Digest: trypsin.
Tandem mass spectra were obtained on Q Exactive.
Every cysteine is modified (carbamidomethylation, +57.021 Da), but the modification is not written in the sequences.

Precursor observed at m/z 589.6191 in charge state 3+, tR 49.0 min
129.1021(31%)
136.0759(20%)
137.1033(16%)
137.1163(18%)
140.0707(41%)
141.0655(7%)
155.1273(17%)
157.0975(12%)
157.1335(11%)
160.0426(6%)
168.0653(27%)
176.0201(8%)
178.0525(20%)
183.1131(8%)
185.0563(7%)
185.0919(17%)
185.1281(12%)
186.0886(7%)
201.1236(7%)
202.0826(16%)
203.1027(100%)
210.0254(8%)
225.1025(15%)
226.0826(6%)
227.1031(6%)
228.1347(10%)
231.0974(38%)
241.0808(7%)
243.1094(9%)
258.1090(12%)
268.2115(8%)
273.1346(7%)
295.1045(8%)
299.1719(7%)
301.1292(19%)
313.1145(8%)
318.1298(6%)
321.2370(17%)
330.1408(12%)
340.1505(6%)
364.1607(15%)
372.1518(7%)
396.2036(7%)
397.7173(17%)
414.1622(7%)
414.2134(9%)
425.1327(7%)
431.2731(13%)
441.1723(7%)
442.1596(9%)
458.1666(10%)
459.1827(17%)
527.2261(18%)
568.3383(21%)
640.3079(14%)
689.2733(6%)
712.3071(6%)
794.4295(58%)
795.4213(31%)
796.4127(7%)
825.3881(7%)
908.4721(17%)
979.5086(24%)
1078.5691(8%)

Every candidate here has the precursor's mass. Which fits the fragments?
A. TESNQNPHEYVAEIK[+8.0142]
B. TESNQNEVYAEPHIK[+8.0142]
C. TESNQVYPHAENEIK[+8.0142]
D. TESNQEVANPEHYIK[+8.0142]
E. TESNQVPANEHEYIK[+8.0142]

Answer D: TESNQEVANPEHYIK[+8.0142].

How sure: 99%
Identified fragments: 136.0759 immonium Y, 137.1163 y1-H2O, 155.1273 y1, 203.1027 a2, 231.0974 b2, 268.2115 y2, 318.1298 b3, 330.1408 int SNQ, 364.1607 int PEH, 372.1518 int NQE, 397.7173 y6^2, 414.1622 b4-H2O, 414.2134 int HYI, 431.2731 y3, 459.1827 int ESNQ, 527.2261 int PEHY, 568.3383 y4, 640.3079 int PEHYI, 689.2733 b6, 794.4295 y6, 908.4721 y7, 979.5086 y8, 1078.5691 y9